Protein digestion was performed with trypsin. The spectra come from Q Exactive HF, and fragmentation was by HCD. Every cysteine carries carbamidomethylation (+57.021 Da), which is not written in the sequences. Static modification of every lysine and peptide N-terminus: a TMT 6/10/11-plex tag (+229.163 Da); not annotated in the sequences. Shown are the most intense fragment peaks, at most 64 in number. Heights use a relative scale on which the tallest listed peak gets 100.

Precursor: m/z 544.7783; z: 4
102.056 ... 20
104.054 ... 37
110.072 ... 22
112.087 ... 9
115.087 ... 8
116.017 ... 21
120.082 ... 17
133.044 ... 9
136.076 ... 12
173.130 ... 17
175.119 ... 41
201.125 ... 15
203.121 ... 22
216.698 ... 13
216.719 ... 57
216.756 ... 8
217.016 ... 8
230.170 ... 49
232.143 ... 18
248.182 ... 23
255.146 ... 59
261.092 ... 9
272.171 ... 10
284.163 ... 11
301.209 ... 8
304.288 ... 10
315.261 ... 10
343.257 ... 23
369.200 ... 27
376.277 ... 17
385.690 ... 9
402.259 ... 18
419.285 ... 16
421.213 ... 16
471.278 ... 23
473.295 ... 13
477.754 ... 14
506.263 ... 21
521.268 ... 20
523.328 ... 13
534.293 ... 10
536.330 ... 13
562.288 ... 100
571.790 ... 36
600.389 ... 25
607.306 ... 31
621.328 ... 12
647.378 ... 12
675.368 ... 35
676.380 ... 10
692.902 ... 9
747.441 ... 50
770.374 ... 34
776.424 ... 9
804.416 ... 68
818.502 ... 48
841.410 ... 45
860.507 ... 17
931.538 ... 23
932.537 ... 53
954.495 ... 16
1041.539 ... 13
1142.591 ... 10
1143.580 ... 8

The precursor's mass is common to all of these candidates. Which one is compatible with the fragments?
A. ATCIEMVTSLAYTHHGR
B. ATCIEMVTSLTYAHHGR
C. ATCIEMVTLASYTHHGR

Choose A, ATCIEMVTSLAYTHHGR. Match counts for b and y ions: 21 for A, 18 for B and 17 for C.

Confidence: 0.99
Peak labels: 102.056 [immonium E], 104.054 [immonium M], 110.072 [immonium H], 112.087 [immonium R-NH3], 133.044 [immonium C(cam)], 136.076 [immonium Y], 173.130 [int VT-CO], 175.119 [y(1)], 201.125 [int VT], 230.170 [whole tag], 232.143 [y(2)], 261.092 [int EM], 301.209 [b(1)], 369.200 [y(3)], 385.690 [y(6)(2+)], 402.259 [b(2)], 421.213 [y(7)(2+)], 477.754 [y(8)(2+)], 506.263 [y(4)], 521.268 [y(9)(2+)], 534.293 [a(3)], 562.288 [b(3)], 571.790 [y(10)(2+)], 607.306 [y(5)], 621.328 [y(11)(2+)], 647.378 [a(4)], 675.368 [b(4)], 770.374 [y(6)], 776.424 [a(5)], 804.416 [b(5)], 841.410 [y(7)], 954.495 [y(8)], 1041.539 [y(9)], 1142.591 [y(10)]